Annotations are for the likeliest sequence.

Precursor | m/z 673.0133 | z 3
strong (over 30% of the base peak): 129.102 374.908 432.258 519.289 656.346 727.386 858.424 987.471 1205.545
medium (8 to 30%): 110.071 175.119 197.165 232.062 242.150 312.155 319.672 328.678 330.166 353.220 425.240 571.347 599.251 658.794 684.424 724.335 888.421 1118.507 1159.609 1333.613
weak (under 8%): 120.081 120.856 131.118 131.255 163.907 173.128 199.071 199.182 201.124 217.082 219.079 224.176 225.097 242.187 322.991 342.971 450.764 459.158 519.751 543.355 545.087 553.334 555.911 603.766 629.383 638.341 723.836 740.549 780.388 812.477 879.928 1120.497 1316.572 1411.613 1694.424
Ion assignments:
y(1)	175.119
y(4)	432.258
y(5)	519.289
y(6)	656.346
y(6)^2	328.678
y(7)	727.386
y(8)	858.424
y(9)	987.471
y(10)	1118.507
y(11)	1205.545
y(12)	1333.613
y(13)^2	723.836
y(14)^2	780.388
y(16)^2	888.421
b(2)	242.187
b(5)	571.347
b(6)	684.424
b(7)	812.477
b(10)	1159.609
y(6)-H2O	638.341
y(6)-H2O^2	319.672
y(12)-NH3	1316.572
y(12)-NH3^2	658.794
b(2)-H2O	224.176
b(3)-H2O	353.220
b(5)-H2O	553.334
a(5)	543.355
internal SL-CO	173.128
internal ES-H2O	199.071
internal SL	201.124
internal ES	217.082
internal SM	219.079
internal HS	225.097
internal LQ	242.150
internal LES-H2O	312.155
internal LES	330.166
Imm-H	110.071
Candidate sequences:
1. KLESLLQSMEMAHSGSLR - 99%
PTMs: none
Calculated monoisotopic mass: 2016.0132 Da
From protein: Syntabulin (SYBU, Q9NX95)
Organism: Homo sapiens
Measured neutral mass: 2016.018 Da
Order taken from the database: K1-L2, E3-S4, G15-L17

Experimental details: Source species: Homo sapiens. The digesting enzyme was trypsin. Spectra were acquired by HCD fragmentation.